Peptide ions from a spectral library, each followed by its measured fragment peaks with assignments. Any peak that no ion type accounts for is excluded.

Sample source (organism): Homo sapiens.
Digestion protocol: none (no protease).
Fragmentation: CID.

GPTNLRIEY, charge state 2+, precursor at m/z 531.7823
182.081 = 345 "y1"
256.128 = 74 "b3"
293.113 = 299 "y2-H2O"
311.123 = 57 "y2"
424.209 = 70 "y3"
432.240 = 259 "b8-H2O²⁺"
432.734 = 289 "b8-NH3²⁺"
441.245 = 585 "b8²⁺"
445.739 = 593 "y7-H2O²⁺"
483.257 = 114 "b5"
580.308 = 463 "y4"
622.329 = 70 "b6-NH3"
639.358 = 316 "b6"
693.393 = 261 "y5"
735.415 = 83 "b7-NH3"
752.441 = 428 "b7"
807.435 = 346 "y6"
864.461 = 223 "b8-NH3"
881.483 = 999 "b8"
908.481 = 158 "y7"
Certainty: very strong